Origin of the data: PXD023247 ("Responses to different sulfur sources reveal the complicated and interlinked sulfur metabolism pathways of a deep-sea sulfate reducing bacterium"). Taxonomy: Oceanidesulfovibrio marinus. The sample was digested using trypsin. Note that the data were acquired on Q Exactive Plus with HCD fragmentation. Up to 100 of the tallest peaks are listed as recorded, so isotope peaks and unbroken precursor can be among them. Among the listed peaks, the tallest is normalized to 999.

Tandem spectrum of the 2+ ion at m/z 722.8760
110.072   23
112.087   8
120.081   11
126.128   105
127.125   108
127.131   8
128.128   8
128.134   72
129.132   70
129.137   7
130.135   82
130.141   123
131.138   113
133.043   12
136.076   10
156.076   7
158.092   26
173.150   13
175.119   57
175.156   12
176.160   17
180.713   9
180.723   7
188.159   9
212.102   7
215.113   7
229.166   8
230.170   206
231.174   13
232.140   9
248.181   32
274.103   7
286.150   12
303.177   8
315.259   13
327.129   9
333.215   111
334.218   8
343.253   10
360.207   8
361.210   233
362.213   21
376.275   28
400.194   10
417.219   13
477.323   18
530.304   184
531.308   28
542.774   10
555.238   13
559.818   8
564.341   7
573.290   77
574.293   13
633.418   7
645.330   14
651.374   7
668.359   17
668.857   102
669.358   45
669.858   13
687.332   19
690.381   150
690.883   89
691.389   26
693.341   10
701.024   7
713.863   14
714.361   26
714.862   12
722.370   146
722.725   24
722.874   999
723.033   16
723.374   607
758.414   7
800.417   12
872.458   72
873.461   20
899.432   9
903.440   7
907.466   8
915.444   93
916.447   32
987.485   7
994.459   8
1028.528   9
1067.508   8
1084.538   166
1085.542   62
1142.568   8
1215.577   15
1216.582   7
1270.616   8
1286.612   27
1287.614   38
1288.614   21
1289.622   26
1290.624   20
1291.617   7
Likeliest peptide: [TMT6plex]-MPDNIDINAGR
Reliability: 0.99
Modified residues: a TMT 6/10/11-plex tag on the N-terminus
Formula: C57[13C]4H102N17[15N]O20S
Calculated mass: 1443.7343 Da
Mass error: +2.2 ppm
Cleavages seen: 10 of 10
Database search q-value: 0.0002
Measured neutral mass: 1443.737 Da
Assigned peaks:
- immonium R-17, 112.087
- tag reporter, 126.128
- tag reporter, 127.125
- tag reporter, 127.131
- tag reporter, 128.128
- tag reporter, 128.134
- tag reporter, 129.132
- tag reporter, 129.137
- tag reporter, 130.135
- tag reporter, 130.141
- tag reporter, 131.138
- y1-17, 158.092
- y1, 175.119
- y2-17, 215.113
- whole tag, 230.170
- whole tag 13C, 231.174
- y2, 232.140
- y3-17, 286.150
- y3, 303.177
- internal PDN, 327.129
- a1, 333.215
- a1 13C, 334.218
- b1, 361.210
- b1 13C, 362.213
- y4-17, 400.194
- y4, 417.219
- y5, 530.304
- y5 13C, 531.308
- y10(2+), 542.774
- internal PDNID, 555.238
- b3, 573.290
- b3 13C, 574.293
- y6, 645.330
- b4, 687.332
- prec-18(2+), 713.863
- prec-17(2+), 714.361
- prec-17(2+) 13C, 714.862
- prec(2+), 722.874
- prec(2+) 13C, 723.374
- y7, 758.414
- b5, 800.417
- y8, 872.458
- y8 13C, 873.461
- b6, 915.444
- b6 13C, 916.447
- y9, 987.485
- b7, 1028.528
- y10-17, 1067.508
- y10, 1084.538
- y10 13C, 1085.542
- b8, 1142.568